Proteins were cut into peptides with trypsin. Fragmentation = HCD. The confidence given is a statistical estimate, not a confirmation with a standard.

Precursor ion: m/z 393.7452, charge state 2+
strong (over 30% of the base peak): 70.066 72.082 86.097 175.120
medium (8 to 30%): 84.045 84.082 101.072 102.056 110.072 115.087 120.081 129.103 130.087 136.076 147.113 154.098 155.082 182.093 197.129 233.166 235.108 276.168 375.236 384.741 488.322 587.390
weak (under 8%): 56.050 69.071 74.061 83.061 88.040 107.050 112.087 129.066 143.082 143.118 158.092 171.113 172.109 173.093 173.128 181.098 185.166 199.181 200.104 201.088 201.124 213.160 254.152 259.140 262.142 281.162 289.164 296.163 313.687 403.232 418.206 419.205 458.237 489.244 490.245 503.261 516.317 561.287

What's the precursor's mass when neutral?
The neutral mass is 785.476 Da, from (m/z − 1.00728) × 2.

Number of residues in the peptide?
Residue count: 7.

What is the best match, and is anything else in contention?
QAVIVTR 0.98

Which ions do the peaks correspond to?
y1	175.120
y2	276.168
y3	375.236
y4	488.322
y5	587.390
b2	200.104
y1-NH3	158.092
y2-NH3	259.140
b2-H2O	182.093
b3-H2O	281.162
a1	101.072
a2	172.109
p-H2O 2+	384.741
int. AV-CO	143.118
int. AV	171.113
int. VT-CO	173.128
int. VI-CO	185.166
int. VT	201.124
int. VI	213.160
imm(V)	72.082
imm(T)	74.061
imm(Q-NH3)	84.045
imm(L/I)	86.097
imm(R-NH3)	112.087

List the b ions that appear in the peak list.
b2.

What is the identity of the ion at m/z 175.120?
You are looking at y1 at m/z 175.120, which corresponds to the last residue (R), charge 1+.

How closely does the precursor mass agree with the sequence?
-0.1 ppm, based on a calculated m/z of 393.7452.